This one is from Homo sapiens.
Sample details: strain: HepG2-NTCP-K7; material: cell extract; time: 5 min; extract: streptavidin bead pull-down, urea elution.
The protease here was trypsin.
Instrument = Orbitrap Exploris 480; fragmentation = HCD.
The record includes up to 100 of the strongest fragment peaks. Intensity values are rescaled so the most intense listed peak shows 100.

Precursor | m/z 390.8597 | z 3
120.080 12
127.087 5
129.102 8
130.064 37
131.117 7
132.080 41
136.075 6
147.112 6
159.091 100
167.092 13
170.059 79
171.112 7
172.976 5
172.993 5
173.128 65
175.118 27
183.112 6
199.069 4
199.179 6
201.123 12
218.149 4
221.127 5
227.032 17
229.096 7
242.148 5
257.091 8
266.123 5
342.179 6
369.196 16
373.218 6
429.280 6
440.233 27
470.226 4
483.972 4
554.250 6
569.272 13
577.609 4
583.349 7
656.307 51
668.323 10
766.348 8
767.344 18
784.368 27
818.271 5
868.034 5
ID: WSLQSEAH[+57.0215]R
Posterior probability: 0.75
Also possible: -
Observed mass: 1169.557 Da
Fragment assignments:
- imm(W), 159.091
- y1, 175.118
- y2, 369.196
- y3, 440.233
- y4, 569.272
- y5, 656.307
- y6-H2O, 766.348
- y6-NH3, 767.344
- y6, 784.368